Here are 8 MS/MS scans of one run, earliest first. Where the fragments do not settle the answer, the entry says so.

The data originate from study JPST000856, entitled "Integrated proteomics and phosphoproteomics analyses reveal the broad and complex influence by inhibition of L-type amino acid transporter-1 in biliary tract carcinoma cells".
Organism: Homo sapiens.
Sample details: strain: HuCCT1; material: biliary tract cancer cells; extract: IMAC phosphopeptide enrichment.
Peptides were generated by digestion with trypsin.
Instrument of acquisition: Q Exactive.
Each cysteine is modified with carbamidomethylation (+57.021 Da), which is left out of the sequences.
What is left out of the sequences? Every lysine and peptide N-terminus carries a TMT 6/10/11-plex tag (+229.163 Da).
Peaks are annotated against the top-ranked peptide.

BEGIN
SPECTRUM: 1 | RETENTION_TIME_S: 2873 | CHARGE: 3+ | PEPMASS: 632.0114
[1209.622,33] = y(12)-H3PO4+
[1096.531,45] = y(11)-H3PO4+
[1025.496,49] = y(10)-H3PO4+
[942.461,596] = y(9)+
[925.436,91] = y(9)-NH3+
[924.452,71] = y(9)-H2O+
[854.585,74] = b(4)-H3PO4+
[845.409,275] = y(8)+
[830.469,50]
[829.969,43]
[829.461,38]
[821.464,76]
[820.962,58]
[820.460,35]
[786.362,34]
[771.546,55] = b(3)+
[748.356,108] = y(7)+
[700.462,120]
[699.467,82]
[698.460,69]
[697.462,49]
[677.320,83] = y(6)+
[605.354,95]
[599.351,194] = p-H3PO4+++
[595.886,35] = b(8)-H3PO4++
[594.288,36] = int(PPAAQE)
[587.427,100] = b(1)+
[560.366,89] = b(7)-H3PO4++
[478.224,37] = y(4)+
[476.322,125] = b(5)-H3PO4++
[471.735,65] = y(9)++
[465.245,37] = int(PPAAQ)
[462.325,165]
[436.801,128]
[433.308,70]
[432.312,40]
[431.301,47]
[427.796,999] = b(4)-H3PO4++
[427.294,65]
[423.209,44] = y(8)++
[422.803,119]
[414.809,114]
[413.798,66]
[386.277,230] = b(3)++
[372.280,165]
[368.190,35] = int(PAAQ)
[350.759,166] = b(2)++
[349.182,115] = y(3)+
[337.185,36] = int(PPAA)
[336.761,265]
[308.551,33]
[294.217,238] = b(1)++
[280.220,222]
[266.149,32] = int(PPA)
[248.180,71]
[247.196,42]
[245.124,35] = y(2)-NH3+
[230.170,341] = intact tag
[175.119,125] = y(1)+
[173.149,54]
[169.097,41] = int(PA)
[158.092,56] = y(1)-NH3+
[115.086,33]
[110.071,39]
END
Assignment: KLAT[Phospho]PPAAQESSR
Match confidence: 0.99
Competing matches: none close

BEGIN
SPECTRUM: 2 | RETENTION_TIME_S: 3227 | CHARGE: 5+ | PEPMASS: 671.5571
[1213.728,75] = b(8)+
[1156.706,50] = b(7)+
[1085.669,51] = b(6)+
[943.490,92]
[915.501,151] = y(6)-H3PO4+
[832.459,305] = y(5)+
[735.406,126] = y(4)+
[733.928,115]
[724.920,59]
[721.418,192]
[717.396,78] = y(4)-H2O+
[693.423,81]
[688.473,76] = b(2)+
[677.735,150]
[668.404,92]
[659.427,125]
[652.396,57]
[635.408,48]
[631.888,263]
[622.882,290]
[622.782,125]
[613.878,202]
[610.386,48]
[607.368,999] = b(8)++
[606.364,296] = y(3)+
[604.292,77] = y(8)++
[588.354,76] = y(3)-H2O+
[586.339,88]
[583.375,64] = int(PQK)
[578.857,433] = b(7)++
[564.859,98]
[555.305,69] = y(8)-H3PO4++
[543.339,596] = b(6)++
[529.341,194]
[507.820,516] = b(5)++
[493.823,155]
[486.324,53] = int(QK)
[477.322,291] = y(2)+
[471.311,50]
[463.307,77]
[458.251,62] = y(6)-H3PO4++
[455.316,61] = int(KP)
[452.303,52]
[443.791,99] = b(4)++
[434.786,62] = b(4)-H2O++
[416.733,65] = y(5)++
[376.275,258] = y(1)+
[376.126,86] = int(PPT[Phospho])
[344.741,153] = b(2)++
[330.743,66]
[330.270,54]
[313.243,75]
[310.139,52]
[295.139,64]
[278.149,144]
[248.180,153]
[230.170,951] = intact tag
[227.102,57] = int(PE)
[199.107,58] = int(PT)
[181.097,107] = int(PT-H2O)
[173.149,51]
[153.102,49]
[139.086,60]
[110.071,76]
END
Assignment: TKPTQAAGPSS[Phospho]PQKPPT[Phospho]PEETK
Match confidence: 0.80
Competing matches: TKPTQAAGPS[Phospho]SPQKPPT[Phospho]PEETK - 0.20

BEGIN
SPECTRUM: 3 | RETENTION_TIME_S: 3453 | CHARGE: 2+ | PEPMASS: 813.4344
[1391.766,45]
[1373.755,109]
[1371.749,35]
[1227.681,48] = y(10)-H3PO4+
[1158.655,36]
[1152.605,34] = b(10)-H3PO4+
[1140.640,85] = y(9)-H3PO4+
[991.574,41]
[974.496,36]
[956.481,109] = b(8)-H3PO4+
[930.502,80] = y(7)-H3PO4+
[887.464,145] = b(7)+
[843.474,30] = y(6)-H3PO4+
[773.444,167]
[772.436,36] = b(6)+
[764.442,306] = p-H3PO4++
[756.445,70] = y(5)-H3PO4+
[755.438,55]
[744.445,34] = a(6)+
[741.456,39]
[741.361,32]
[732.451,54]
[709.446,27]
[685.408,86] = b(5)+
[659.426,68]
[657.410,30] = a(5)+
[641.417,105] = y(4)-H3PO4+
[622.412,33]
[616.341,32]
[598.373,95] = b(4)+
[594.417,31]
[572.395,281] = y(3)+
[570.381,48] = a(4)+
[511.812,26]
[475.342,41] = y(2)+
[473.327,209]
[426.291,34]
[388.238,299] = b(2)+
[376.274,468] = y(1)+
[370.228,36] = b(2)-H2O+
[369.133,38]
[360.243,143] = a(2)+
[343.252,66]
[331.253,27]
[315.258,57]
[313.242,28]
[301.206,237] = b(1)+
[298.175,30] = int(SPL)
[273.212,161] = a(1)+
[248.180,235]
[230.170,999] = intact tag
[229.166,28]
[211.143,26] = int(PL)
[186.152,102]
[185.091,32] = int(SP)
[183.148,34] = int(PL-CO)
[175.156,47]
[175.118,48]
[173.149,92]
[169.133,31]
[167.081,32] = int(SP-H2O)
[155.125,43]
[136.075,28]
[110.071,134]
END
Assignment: ASPLSSDS[Phospho]PVK
Match confidence: 0.99
Competing matches: none close

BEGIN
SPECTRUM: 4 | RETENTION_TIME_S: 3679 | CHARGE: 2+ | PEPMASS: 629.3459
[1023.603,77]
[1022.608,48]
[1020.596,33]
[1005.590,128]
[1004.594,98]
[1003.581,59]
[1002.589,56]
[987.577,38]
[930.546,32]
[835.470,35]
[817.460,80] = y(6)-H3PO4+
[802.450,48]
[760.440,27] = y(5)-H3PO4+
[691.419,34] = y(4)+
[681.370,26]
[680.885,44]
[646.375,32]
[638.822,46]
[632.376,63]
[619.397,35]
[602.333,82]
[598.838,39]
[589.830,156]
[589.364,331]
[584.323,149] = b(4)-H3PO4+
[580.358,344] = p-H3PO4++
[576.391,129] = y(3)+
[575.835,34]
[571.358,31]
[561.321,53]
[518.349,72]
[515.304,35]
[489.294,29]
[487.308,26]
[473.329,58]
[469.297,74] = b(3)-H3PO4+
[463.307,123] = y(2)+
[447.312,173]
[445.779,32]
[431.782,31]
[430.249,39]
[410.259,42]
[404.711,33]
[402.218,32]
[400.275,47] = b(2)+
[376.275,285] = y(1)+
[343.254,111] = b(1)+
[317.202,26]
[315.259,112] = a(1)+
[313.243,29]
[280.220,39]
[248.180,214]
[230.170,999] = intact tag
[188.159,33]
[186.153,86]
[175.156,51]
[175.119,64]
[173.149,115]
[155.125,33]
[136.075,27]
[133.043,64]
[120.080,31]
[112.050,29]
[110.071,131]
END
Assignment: LGS[Phospho]DISK
Match confidence: 0.99
Competing matches: none close

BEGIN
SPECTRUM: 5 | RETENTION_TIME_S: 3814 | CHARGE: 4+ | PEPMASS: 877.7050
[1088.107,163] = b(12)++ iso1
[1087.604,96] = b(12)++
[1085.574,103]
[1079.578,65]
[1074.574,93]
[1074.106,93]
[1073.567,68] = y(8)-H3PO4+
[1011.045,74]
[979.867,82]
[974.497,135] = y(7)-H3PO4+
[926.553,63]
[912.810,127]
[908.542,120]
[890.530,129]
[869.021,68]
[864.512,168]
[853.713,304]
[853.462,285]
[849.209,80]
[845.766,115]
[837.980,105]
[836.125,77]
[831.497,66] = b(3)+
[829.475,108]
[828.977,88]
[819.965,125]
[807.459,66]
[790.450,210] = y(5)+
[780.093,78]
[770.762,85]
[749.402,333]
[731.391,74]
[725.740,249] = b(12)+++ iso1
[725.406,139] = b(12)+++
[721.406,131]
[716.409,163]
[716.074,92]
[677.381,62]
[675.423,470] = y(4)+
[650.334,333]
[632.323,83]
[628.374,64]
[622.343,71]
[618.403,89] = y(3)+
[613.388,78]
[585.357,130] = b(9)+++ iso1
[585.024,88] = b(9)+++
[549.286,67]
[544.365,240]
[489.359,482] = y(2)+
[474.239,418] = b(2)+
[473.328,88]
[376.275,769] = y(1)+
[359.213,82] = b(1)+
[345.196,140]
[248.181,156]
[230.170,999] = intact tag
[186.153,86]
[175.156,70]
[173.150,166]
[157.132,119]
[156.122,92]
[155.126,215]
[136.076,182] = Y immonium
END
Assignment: EDKPKPVRDEYEYVS[Phospho]DDGELK
Match confidence: 0.98
Competing matches: none close

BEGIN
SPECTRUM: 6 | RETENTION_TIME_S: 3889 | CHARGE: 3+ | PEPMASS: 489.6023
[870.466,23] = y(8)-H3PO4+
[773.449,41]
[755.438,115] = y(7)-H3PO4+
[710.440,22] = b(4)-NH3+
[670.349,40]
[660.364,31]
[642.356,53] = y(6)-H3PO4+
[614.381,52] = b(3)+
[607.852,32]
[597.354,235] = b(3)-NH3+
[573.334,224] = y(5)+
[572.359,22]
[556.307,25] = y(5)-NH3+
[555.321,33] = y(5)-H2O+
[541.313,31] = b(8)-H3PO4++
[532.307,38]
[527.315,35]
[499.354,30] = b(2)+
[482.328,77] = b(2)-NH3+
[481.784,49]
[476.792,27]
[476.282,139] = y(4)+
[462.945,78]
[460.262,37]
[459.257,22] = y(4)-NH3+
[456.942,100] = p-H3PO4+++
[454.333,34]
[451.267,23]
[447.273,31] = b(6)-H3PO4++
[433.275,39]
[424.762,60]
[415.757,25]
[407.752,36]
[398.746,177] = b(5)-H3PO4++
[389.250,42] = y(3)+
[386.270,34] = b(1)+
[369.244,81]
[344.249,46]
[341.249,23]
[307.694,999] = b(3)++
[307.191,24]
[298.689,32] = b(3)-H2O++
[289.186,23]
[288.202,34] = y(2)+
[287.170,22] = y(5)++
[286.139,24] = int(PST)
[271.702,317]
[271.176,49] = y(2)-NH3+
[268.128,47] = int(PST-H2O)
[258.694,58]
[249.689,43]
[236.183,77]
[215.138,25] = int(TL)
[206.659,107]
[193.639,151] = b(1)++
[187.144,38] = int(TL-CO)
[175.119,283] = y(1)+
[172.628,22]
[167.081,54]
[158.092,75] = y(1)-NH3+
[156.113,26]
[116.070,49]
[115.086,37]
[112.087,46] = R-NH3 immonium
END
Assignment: RIDIS[Phospho]PSTLR
Match confidence: 0.99
Competing matches: none close

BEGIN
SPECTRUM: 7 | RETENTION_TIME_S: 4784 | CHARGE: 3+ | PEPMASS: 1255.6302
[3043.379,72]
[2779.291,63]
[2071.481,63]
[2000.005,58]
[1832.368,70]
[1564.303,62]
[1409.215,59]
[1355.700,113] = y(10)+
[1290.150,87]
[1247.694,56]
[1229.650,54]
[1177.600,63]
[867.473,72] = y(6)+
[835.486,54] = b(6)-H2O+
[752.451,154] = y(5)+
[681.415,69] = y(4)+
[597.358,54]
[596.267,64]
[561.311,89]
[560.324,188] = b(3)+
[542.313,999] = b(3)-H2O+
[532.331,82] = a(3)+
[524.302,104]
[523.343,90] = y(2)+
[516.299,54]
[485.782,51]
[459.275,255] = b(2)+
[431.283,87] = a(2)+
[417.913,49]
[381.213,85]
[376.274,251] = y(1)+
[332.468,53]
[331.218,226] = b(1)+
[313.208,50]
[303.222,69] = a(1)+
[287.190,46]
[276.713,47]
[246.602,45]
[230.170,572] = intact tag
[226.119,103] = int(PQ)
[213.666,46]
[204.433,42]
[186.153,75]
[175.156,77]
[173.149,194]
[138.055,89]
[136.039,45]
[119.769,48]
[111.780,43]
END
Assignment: TQTPPVS[Phospho]PAPQPTEERLPSSPVYEDAASFK
Match confidence: 0.60
Competing matches: TQTPPVSPAPQPTEERLPSS[Phospho]PVYEDAASFK - 0.15; TQT[Phospho]PPVSPAPQPTEERLPSSPVYEDAASFK - 0.10

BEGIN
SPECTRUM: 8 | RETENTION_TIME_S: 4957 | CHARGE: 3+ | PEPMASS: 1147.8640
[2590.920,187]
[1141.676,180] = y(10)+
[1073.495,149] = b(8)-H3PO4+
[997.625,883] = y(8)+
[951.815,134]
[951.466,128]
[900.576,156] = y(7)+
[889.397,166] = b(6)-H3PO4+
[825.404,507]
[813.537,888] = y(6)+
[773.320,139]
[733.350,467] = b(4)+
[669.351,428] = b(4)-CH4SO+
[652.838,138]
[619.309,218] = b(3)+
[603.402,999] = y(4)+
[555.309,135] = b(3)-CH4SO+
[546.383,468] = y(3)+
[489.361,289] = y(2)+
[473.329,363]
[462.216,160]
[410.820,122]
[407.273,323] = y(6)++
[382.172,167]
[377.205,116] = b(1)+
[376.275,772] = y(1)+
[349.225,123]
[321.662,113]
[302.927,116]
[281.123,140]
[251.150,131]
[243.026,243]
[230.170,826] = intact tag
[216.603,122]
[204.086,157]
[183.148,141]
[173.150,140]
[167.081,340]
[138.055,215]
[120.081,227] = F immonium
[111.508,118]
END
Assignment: M[Oxidation]QNNSS[Phospho]PSIS[Phospho]PNTSFTSDGSPSPLGGIK
Match confidence: 0.40
Competing matches: M[Oxidation]QNNSS[Phospho]PSISPNTSFTS[Phospho]DGSPSPLGGIK - 0.05; M[Oxidation]QNNSS[Phospho]PSISPNTS[Phospho]FTSDGSPSPLGGIK - 0.05; M[Oxidation]QNNS[Phospho]SPSIS[Phospho]PNTSFTSDGSPSPLGGIK - 0.05